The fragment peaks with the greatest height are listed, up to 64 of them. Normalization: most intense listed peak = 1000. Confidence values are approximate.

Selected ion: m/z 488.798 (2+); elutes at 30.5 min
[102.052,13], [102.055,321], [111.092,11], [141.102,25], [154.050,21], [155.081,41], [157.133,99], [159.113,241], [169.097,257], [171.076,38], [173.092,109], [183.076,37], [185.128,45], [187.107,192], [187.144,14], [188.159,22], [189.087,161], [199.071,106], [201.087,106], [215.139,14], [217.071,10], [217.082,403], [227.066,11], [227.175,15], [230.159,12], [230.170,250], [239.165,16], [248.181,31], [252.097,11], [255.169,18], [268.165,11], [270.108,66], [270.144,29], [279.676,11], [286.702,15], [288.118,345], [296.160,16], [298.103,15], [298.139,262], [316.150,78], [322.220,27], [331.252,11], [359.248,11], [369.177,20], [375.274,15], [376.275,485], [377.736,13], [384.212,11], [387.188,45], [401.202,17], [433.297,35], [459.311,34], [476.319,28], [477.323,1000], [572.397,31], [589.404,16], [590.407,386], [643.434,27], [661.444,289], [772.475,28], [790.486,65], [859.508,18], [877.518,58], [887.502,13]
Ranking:
1) VSEALTK[TMT6plex] (secure, 99%)
Mods: a TMT 6/10/11-plex tag on K7 | Monoisotopic mass: 975.5804 Da | Matched intensity: 91% | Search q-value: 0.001 | Measured neutral mass: 975.581 Da | Order taken from the database: none
Peak assignments:
[102.052,13] (?), [102.055,321] (E immonium), [111.092,11] (?), [141.102,25] (?), [154.050,21] (?), [155.081,41] (?), [157.133,99] (internal AL-CO), [159.113,241] (a2), [169.097,257] (b2-H2O), [171.076,38] (?), [173.092,109] (internal EA-CO), [183.076,37] (internal EA-H2O), [185.128,45] (internal AL), [187.107,192] (b2), [187.144,14] (internal LT-CO), [188.159,22] (?), [189.087,161] (internal SE-CO), [199.071,106] (internal SE-H2O), [201.087,106] (internal EA), [215.139,14] (internal LT), [217.071,10] (?), [217.082,403] (internal SE), [227.066,11] (?), [227.175,15] (?), [230.159,12] (?), [230.170,250] (whole tag), [239.165,16] (?), [248.181,31] (?), [252.097,11] (?), [255.169,18] (?), [268.165,11] (?), [270.108,66] (internal SEA-H2O), [270.144,29] (?), [279.676,11] (?), [286.702,15] (?), [288.118,345] (internal SEA), [296.160,16] (?), [298.103,15] (?), [298.139,262] (b3-H2O), [316.150,78] (b3), [322.220,27] (y4-H2O^2+), [331.252,11] (?), [359.248,11] (y1-NH3), [369.177,20] (b4-H2O), [375.274,15] (?), [376.275,485] (y1), [377.736,13] (?), [384.212,11] (?), [387.188,45] (b4), [401.202,17] (internal SEAL), [433.297,35] (?), [459.311,34] (y2-H2O), [476.319,28] (?), [477.323,1000] (y2), [572.397,31] (y3-H2O), [589.404,16] (?), [590.407,386] (y3), [643.434,27] (y4-H2O), [661.444,289] (y4), [772.475,28] (y5-H2O), [790.486,65] (y5), [859.508,18] (y6-H2O), [877.518,58] (y6), [887.502,13] (?)

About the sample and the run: Sample source (organism): Oryctolagus cuniculus. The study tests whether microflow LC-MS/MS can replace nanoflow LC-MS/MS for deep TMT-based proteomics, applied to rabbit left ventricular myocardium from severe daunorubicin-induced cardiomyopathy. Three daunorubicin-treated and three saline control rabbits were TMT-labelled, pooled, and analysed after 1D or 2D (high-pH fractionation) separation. Sample details: strain: New Zealand White; material: left ventricular myocardium; tmt channels: daunorubicin-treated and saline control, 3 animals each. Proteins were proteolysed with trypsin. Mass spectrometer: Q Exactive. Fragmentation method: HCD.